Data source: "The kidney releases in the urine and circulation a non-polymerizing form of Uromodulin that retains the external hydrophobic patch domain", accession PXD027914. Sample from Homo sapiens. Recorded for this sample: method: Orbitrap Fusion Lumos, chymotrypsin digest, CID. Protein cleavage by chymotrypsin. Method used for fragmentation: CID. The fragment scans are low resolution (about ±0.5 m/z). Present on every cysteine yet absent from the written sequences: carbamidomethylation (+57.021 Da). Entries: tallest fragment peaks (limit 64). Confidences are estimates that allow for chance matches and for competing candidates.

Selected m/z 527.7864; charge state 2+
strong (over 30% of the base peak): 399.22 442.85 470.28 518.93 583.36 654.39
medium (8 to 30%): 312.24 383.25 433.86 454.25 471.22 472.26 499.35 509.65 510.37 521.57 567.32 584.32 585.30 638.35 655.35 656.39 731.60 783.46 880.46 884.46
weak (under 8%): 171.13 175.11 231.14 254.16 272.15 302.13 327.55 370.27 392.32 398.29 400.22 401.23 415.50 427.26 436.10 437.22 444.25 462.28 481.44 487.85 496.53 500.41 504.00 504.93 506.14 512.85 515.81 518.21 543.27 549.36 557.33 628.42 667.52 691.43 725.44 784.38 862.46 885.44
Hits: {"GLTEAIASHR": 0.99}
PTMs: none
Elemental formula: C44H75N15O15
Calculated mass: 1053.5567 Da
Share of listed intensity explained: 82%
Backbone bonds with an ion: 9 of 9
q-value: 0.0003
Measured neutral mass: 1053.558 Da
Cleavage: one end was not made by the enzyme
Residues the ladder does not order: none
Peak labels:
171.13	b2+
175.11	y1+
254.16	b3-H2O+
272.15	b3+
312.24	y2+
383.25	b4-H2O+
392.32	y7++
399.22	y3+
400.22	y3+ 13C
401.23	b4+
433.86	y8-H2O++
442.85	y8++
444.25	a5+
454.25	b5-H2O+
470.28	y4+
471.22	y4+ 13C
472.26	b5+
499.35	y9++
518.93	parent-H2O++
557.33	a6+
567.32	b6-H2O+
583.36	y5+
584.32	y5+ 13C
585.30	b6+
628.42	a7+
638.35	b7-H2O+
654.39	y6+
655.35	y6+ 13C
656.39	b7+
725.44	b8-H2O+
783.46	y7+
784.38	y7+ 13C
862.46	b9-H2O+
880.46	b9+
884.46	y8+
885.44	y8+ 13C